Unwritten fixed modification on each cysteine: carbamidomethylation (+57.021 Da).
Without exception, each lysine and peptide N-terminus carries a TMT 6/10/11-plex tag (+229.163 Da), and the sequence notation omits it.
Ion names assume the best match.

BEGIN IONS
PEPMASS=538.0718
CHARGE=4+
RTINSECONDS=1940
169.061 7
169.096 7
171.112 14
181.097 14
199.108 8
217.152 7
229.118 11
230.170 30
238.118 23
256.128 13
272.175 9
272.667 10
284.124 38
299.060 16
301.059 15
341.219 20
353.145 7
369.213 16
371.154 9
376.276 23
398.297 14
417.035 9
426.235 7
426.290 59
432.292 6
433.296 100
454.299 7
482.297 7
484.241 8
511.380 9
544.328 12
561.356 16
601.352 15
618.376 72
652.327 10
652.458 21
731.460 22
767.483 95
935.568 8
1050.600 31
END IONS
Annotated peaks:
m/z 169.096: internal-PA
m/z 171.112: internal-GI
m/z 181.097: internal-PT-H2O
m/z 199.108: internal-PT
m/z 217.152: y2++
m/z 229.118: internal-LD
m/z 230.170: tag ion
m/z 238.118: internal-PTG-H2O
m/z 256.128: internal-PTG
m/z 272.667: y3-NH3++
m/z 284.124: internal-DPA
m/z 341.219: internal-GILG
m/z 369.213: internal-PTGI
m/z 371.154: internal-DPTG
m/z 376.276: y1
m/z 398.297: a2
m/z 426.290: b2
m/z 433.296: y2
m/z 482.297: internal-PTGIL
m/z 511.380: a3
m/z 544.328: y3-NH3
m/z 561.356: y3
m/z 601.352: y4-NH3
m/z 618.376: y4
m/z 652.458: b4
m/z 731.460: y5
m/z 767.483: b5
m/z 935.568: b7
m/z 1050.600: b8
Likeliest peptide: PVILDPADPTGILGQGK
Confidence: 99%
Modifications: only the fixed ones
Formula: C92[13C]8H167N21[15N]2O28
Calculated monoisotopic mass: 2148.2560 Da
Bonds covered: 10 of 16
Residues the ladder does not order: P1-V2, P6-A7, P9-I12

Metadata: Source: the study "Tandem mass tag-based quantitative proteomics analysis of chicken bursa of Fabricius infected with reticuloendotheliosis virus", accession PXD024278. The origin of the sample is Gallus gallus. The sample: strain: specific-pathogen-free chicken; material: bursa of Fabricius; fraction: 5. The digestion used trypsin. Spectra from Q Exactive Plus, fragmentation method HCD.